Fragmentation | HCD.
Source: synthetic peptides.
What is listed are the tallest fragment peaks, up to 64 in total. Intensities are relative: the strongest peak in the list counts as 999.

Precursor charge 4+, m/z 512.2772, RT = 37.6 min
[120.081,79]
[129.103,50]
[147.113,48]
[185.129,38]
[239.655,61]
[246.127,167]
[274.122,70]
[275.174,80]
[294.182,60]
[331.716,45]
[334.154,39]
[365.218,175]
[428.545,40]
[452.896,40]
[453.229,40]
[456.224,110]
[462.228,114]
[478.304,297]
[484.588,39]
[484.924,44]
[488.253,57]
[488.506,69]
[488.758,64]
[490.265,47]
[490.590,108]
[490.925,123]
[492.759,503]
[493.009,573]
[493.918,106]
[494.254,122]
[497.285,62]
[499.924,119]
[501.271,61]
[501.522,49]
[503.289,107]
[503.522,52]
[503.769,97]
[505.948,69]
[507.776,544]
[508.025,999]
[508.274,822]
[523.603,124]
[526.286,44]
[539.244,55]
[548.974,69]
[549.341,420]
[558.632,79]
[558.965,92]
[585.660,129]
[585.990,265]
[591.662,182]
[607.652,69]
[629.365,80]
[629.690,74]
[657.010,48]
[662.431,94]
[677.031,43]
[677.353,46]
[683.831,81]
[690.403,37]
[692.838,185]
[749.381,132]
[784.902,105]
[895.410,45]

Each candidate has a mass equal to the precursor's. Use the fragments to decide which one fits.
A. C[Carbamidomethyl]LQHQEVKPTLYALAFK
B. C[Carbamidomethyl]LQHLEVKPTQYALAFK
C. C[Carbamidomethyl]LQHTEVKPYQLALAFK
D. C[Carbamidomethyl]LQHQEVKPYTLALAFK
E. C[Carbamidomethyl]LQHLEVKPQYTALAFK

Option D: C[Carbamidomethyl]LQHQEVKPYTLALAFK. Matching the b and y ions to the spectrum gives 20 for A, 17 for B, 21 for C, 24 for D and 17 for E.

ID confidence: 99%
Fragment matches: 120.081 imm F, 129.103 y1-18, 147.113 y1, 185.129 internal-LA, 239.655 y4(2+), 246.127 a2, 274.122 b2, 275.174 y5(2+), 294.182 y2, 331.716 y6(2+), 334.154 b5(2+), 365.218 y3, 428.545 b10(3+), 462.228 b11(3+), 478.304 y4, 490.265 internal-KPYT, 499.924 b12(3+), 503.289 y13(3+), 507.776 parent-18(4+), 508.025 parent-17(4+), 508.274 parent-17(4+) isotope, 523.603 b13(3+), 539.244 b4, 548.974 y14(3+), 549.341 y5, 591.662 y15(3+), 662.431 y6, 683.831 b11-18(2+), 690.403 y12(2+), 692.838 b11(2+), 749.381 b12(2+), 784.902 b13(2+), 895.410 b7